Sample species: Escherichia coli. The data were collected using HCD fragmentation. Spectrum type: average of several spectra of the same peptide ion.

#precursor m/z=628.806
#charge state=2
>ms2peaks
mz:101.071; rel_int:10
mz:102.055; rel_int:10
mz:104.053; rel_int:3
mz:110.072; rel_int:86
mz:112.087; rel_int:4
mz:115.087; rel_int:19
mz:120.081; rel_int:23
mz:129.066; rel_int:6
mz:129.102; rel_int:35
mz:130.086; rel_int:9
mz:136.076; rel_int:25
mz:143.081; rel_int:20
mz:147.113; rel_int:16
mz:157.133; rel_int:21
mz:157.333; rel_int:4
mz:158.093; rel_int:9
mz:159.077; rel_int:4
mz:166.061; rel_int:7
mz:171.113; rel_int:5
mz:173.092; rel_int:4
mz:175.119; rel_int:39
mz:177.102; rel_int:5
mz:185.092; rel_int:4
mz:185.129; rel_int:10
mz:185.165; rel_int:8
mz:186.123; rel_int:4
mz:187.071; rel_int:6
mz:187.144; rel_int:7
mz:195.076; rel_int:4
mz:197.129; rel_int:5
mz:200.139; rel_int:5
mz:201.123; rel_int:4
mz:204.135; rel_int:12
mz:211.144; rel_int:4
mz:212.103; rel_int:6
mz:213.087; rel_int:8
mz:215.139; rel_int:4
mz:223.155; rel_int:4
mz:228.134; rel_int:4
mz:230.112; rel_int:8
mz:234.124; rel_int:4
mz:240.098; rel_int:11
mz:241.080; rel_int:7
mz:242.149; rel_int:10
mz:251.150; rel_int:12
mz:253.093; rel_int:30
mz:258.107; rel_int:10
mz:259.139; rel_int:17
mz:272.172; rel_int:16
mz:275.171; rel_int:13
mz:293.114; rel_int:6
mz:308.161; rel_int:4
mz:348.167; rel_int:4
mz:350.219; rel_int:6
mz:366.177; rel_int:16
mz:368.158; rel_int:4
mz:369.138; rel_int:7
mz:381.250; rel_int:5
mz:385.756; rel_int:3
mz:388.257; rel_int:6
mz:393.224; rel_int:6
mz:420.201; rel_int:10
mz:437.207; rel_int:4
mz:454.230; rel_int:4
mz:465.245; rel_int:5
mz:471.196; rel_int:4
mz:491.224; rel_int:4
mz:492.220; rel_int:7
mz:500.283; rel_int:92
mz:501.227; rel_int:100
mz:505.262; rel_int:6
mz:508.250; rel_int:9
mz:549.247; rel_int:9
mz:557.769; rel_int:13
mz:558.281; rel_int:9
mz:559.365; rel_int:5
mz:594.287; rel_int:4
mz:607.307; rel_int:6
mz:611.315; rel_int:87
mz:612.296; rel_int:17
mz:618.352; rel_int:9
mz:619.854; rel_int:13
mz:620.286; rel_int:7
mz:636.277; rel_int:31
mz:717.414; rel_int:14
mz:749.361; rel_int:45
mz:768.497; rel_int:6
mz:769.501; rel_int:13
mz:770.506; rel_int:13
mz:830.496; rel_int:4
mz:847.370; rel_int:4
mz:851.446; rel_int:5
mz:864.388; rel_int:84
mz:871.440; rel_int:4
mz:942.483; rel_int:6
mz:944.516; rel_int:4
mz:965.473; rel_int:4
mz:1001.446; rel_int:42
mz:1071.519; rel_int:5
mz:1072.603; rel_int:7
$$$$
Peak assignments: 175.119: y1+, 420.201: y3+, 549.247: y4+, 636.277: y5+, 749.361: y6+, 864.388: y7+, 1001.446: y8+, 501.227: y8++, 557.769: y9++, 143.081: b1+, 393.224: b3+, 508.250: b4+, 158.093: y1-NH3+, 366.177: y6-H2O++, 492.220: y8-H2O++, 115.087: a1+, 201.123: internal IS, 223.155: internal IH-CO, 251.150: internal IH, 253.093: internal HD, 102.055: immonium E, 104.053: immonium M, 110.072: immonium H, 112.087: immonium R-NH3, 558.281: y9++ M+1
Match: (carb)-VIHDISEMNR
Conf.: 0.99
Modified residues: carbamylation on the N-terminus
Backbone bonds with an ion: 8 of 9
Organism: Escherichia coli